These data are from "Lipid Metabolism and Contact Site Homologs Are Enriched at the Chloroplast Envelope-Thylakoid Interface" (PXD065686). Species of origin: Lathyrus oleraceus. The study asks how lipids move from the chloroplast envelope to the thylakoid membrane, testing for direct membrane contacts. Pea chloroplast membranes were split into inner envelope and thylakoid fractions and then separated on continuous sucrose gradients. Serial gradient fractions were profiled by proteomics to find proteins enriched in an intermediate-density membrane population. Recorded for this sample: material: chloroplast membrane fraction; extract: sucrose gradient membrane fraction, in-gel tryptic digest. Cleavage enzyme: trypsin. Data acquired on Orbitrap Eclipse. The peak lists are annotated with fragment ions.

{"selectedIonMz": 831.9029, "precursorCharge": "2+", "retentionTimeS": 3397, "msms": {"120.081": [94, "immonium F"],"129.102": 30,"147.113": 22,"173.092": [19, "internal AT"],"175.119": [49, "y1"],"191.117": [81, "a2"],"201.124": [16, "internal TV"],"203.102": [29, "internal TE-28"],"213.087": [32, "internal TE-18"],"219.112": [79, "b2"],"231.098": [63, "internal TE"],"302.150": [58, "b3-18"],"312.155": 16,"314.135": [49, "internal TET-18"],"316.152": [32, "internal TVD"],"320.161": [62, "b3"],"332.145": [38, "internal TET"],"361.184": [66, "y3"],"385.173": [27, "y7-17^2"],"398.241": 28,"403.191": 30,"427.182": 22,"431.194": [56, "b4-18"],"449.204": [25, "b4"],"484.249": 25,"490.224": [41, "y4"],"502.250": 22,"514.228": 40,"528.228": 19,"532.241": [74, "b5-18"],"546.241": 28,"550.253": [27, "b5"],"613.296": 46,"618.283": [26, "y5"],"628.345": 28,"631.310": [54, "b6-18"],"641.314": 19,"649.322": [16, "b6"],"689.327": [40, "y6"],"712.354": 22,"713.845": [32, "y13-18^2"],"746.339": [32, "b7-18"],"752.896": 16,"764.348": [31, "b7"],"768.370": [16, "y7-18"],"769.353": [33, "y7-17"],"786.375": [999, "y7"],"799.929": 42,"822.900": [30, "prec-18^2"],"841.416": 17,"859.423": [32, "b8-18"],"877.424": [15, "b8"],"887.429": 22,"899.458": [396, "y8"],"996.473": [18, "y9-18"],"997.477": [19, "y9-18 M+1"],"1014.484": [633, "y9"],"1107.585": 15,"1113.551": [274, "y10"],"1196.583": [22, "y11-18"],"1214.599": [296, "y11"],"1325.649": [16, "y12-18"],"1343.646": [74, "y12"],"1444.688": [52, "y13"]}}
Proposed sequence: FATETVDLPAQEGER [very strong]
Modifications: none
Molecular formula: C71H111N19O27
Error: +0.9 ppm
Backbone bonds with an ion: 12 of 14
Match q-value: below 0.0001
Protein: Pentatricopeptide repeat-containing protein (KIW84_070720, A0A9D4VGT8)
Protein positions: 280-294
Order taken from the database: F1-A2, G13-E14